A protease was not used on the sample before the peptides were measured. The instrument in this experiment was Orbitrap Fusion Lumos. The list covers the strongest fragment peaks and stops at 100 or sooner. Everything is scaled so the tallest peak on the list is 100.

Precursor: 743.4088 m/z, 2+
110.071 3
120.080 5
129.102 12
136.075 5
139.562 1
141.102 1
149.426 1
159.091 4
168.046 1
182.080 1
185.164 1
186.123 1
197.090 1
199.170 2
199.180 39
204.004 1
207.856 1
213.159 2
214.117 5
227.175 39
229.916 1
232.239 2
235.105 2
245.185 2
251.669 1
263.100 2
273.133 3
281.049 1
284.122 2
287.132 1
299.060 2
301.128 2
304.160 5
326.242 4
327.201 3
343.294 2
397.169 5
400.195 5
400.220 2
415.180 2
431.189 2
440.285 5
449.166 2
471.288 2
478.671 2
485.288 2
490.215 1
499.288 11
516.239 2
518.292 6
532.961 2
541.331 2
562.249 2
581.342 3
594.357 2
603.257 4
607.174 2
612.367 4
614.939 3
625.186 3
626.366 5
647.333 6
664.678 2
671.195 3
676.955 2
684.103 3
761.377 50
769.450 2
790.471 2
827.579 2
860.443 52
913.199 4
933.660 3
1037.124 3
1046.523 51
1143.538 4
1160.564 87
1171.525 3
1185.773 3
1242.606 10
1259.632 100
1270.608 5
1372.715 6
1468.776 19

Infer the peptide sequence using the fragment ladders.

Since the precursor at m/z 743.4088 has charge 2+, its neutral mass is 1484.803 Da.

The y ladder begins at 19.018 (water plus a proton) and is read from the C-terminus:
y2 304.160: +285.142 = maybe E + R, or V + W; order not shown
y4 518.292: +214.132 = maybe L/I + T; order not shown
y5 647.333: +129.041 = E
y6 761.377: +114.044 = N
y7 860.443: +99.066 = V
y8 1046.523: +186.080 = W
y9 1160.564: +114.041 = N
y10 1259.632: +99.068 = V
y11 1372.715: +113.083 = L/I
The gap from the last y ion to the whole peptide (MH+) is 113.10, which corresponds to L/I

b fragments, read from the N-terminus, starting with one proton (1.007):
b2 227.175: +226.168 = perhaps L/I + L/I
b3 326.242: +99.067 = V
b4 440.285: +114.043 = N
b5 626.366: +186.081 = W

Partial sequence: LLVNWVNE<gap 214.132><gap 285.142>. Read L as L or I.

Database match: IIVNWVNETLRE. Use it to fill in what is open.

Gap 214.132 -> TL (214.132)
Gap 285.142 -> RE (285.144)
Total: 1484.799 Da calculated, 1484.803 Da from the precursor.

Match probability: 0.99
Labelled peaks:
imm(W) 159.091
IV-CO internal 185.164
VN-CO internal 186.123
a2 199.180
IV internal 213.159
VN internal 214.117
b2 227.175
NW-CO internal 273.133
y2-NH3 287.132
NW internal 301.128
y2 304.160
b3 326.242
IVN internal 327.201
VNW internal 400.195
y3-NH3 400.220
b4 440.285
y4 518.292
b5 626.366
y5 647.333
y6 761.377
y7 860.443
y8 1046.523
y9-NH3 1143.538
y9 1160.564
y10-NH3 1242.606
y10 1259.632
y11 1372.715